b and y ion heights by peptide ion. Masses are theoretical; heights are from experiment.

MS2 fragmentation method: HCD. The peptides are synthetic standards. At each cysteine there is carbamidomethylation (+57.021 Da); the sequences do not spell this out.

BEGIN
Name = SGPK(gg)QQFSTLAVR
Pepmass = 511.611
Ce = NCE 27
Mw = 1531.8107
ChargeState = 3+
#m/z,RA (%),annotation
145.061,7.0,b_2
175.119,5.0,y_1
229.658,2.0,y_4^2
242.114,3.0,b_3
242.629,2.0,b_4^2
274.187,5.0,y_2
280.182,2.0,y_5^2
306.659,12.0,b_5^2
323.698,2.0,y_6^2
345.224,30.0,y_3
370.688,9.0,b_6^2
444.222,8.0,b_7^2
458.309,31.0,y_4
484.251,7.0,b_4
487.738,3.0,b_8^2
525.291,1.0,y_9^2
559.356,51.0,y_5
612.310,14.0,b_5
646.388,100.0,y_6
694.886,10.0,y_11^2
740.369,25.0,b_6
793.457,35.0,y_7
887.437,4.0,b_7
921.515,5.0,y_8
974.469,1.0,b_8
END

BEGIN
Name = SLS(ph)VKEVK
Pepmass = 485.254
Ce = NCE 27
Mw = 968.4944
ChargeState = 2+
#m/z,RA (%),annotation
147.113,37.0,y_1
201.123,33.0,b_2
246.181,100.0,y_2
368.122,7.0,b_3
375.224,10.0,y_3
385.196,30.0,y_6^2
441.738,3.0,y_7^2
503.319,22.0,y_4
595.285,3.0,b_5
602.387,34.0,y_5
724.328,24.0,b_6
769.386,40.0,y_6
823.396,8.0,b_7
END

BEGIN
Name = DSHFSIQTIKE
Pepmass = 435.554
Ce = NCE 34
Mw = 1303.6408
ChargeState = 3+
#m/z,RA (%),annotation
148.060,29.0,y_1
203.066,1.0,b_2
245.647,2.0,y_4^2
276.155,100.0,y_2
287.616,5.0,b_5^2
340.125,46.0,b_3
344.158,1.0,b_6^2
389.239,31.0,y_3
408.188,7.0,b_7^2
487.194,36.0,b_4
490.287,33.0,y_4
574.226,73.0,b_5
618.346,9.0,y_5
687.310,6.0,b_6
END

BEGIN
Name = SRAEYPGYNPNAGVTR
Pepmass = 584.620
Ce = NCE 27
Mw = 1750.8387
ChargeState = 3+
#m/z,RA (%),annotation
175.119,3.0,y_1
276.167,4.0,y_2
352.672,4.0,b_6^2
357.698,69.0,y_7^2
375.235,2.0,y_3
381.182,9.0,b_7^2
414.720,7.0,y_8^2
432.257,19.0,y_4
444.220,7.0,b_4
462.714,11.0,b_8^2
503.294,20.0,y_5
519.736,8.0,b_9^2
568.262,6.0,b_10^2
573.289,9.0,y_11^2
607.283,43.0,b_5
617.337,22.0,y_6
660.802,4.0,b_12^2
714.389,100.0,y_7
761.358,63.0,b_7
828.432,20.0,y_8
924.421,34.0,b_8
1038.464,42.0,b_9
1048.517,2.0,y_10
END

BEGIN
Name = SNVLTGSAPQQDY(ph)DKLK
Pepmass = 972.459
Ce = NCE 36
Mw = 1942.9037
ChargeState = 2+
#m/z,RA (%),annotation
147.113,2.0,y_1
202.082,100.0,b_2
260.197,6.0,y_2
301.151,64.0,b_3
388.292,3.0,y_3
414.235,3.0,b_4
503.319,2.0,y_4
607.776,12.0,y_9^2
746.348,14.0,y_5
861.375,12.0,y_6
1214.545,50.0,y_9
1285.582,7.0,y_10
1372.614,3.0,y_11
1429.636,12.0,y_12
1530.684,9.0,y_13
END

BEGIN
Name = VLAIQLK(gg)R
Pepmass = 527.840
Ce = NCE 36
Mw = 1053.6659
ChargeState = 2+
#m/z,RA (%),annotation
175.119,15.0,y_1
213.160,50.0,b_2
284.197,23.0,b_3
329.703,1.0,y_4^2
386.245,3.0,y_5^2
417.257,10.0,y_2
530.341,26.0,y_3
658.399,63.0,y_4
771.484,40.0,y_5
842.521,100.0,y_6
955.605,12.0,y_7
END

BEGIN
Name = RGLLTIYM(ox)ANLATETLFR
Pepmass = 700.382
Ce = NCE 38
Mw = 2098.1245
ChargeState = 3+
#m/z,RA (%),annotation
175.119,26.0,y_1
322.187,12.0,y_2
327.214,3.0,b_3
327.719,4.0,b_6^2
409.250,10.0,b_7^2
435.271,9.0,y_3
440.298,11.0,b_4
482.768,9.0,b_8^2
536.319,32.0,y_4
541.346,39.0,b_5
631.850,6.0,b_11^2
654.430,100.0,b_6
665.362,21.0,y_5
766.409,66.0,y_6
817.493,72.0,b_7
837.446,87.0,y_7
950.531,28.0,y_8
964.528,15.0,b_8
1035.566,10.0,b_9
1064.573,17.0,y_9
1135.611,13.0,y_10
1149.609,13.0,b_10
END

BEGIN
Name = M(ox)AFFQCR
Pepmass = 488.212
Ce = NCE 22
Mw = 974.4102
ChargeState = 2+
#m/z,RA (%),annotation
175.119,6.0,y_1
219.080,58.0,b_2
305.642,2.0,y_4^2
335.150,15.0,y_2
366.148,41.0,b_3
379.176,12.0,y_5^2
463.208,36.0,y_3
513.217,5.0,b_4
610.277,78.0,y_4
641.275,2.0,b_5
757.345,100.0,y_5
801.306,2.0,b_6
828.382,17.0,y_6
END

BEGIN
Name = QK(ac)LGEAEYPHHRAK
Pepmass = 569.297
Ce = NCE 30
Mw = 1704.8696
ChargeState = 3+
#m/z,RA (%),annotation
147.113,5.0,y_1
218.150,4.0,y_2
299.171,24.0,b_2
324.688,14.0,y_5^2
373.214,36.0,y_6^2
374.251,11.0,y_3
412.255,7.0,b_3
454.746,26.0,y_7^2
511.310,33.0,y_4
519.267,5.0,y_8^2
554.786,34.0,y_9^2
619.307,11.0,y_10^2
647.818,100.0,y_11^2
704.360,78.0,y_12^2
745.422,66.0,y_6
780.389,30.0,b_13^2
789.413,5.0,y_13^2
798.399,3.0,b_7
908.485,12.0,y_7
1037.528,4.0,y_8
1108.565,3.0,y_9
END

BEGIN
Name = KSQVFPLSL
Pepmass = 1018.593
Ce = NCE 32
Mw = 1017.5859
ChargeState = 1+
#m/z,RA (%),annotation
216.134,6.0,b_2
219.134,3.0,y_2
344.193,10.0,b_3
429.271,41.0,y_4
443.261,24.0,b_4
576.339,38.0,y_5
590.330,100.0,b_5
687.382,8.0,b_6
800.466,19.0,b_7
887.499,14.0,b_8
END

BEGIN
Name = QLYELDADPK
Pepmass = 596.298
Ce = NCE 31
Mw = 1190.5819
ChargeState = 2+
#m/z,RA (%),annotation
147.113,7.0,y_1
242.150,8.0,b_2
244.166,100.0,y_2
359.193,4.0,y_3
405.213,4.0,b_3
430.230,8.0,y_4
545.257,14.0,y_5
658.341,20.0,y_6
787.383,18.0,y_7
950.447,26.0,y_8
1063.531,3.0,y_9
END

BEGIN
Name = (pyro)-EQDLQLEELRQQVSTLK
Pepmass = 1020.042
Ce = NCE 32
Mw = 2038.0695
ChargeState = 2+
#m/z,RA (%),annotation
147.113,50.0,y_1
240.098,21.0,b_2
260.197,41.0,y_2
355.125,100.0,b_3
361.245,28.0,y_3
448.277,60.0,y_4
468.209,84.0,b_4
547.345,17.0,y_5
596.267,44.0,b_5
601.349,3.0,y_10^2
675.404,6.0,y_6
682.844,5.0,b_11^2
709.352,33.0,b_6
722.412,10.0,y_12^2
746.873,9.0,b_12^2
786.441,14.0,y_13^2
796.407,8.0,b_13^2
803.462,6.0,y_7
838.394,7.0,b_7
842.983,30.0,y_14^2
900.497,2.0,y_15^2
959.563,14.0,y_8
967.437,4.0,b_8
1072.647,14.0,y_9
1201.690,16.0,y_10
1236.622,12.0,b_10
1330.733,23.0,y_11
1364.680,9.0,b_11
1443.817,24.0,y_12
1492.739,18.0,b_12
1571.875,7.0,y_13
1591.807,16.0,b_13
1678.839,8.0,b_14
1779.887,7.0,b_15
1892.971,6.0,b_16
END

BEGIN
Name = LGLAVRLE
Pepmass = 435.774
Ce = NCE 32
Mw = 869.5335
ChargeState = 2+
#m/z,RA (%),annotation
148.060,2.0,y_1
171.113,15.0,b_2
261.145,3.0,y_2
284.197,7.0,b_3
350.721,2.0,y_6^2
417.246,10.0,y_3
516.314,37.0,y_4
587.351,81.0,y_5
610.404,5.0,b_6
700.435,28.0,y_6
757.457,100.0,y_7
END